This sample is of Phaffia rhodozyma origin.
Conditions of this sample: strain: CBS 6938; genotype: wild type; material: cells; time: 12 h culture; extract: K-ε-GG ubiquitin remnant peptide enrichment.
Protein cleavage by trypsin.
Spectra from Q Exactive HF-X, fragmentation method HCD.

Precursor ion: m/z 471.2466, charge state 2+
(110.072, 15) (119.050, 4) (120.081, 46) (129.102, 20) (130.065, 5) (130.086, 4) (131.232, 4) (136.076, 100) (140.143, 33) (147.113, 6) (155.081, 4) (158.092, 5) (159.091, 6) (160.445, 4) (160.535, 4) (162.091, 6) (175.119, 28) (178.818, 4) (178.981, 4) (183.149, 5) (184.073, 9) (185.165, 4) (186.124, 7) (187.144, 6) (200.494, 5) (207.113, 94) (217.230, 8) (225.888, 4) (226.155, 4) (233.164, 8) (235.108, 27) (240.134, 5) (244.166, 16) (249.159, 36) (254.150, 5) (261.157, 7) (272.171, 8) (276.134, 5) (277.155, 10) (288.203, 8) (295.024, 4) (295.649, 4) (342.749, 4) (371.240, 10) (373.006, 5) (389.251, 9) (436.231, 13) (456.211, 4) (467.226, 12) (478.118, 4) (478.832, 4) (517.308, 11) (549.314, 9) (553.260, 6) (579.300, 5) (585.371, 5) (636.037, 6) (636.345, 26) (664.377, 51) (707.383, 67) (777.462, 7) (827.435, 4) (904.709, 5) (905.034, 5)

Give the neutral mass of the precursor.
940.479 Da = 2 × (m/z − 1.00728).

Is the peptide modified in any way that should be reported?
None.

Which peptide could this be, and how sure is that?
SFASIFNR
Reliability: confident, 99%
Other contenders: none

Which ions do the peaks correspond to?
y1 +R at 175.119; y3 +FN at 436.231; y4 +I at 549.314; y5 +S at 636.345; y6 +A at 707.383; b2 +SF at 235.108; y1-NH3 at 158.092; a2 at 207.113; immonium F at 120.081
Probable second peptide in the scan: YLFQLTR/2 at m/z 470.77, with b2 at 277.155; y3 at 389.251; y4 at 517.308; y5 at 664.377; y6 at 777.462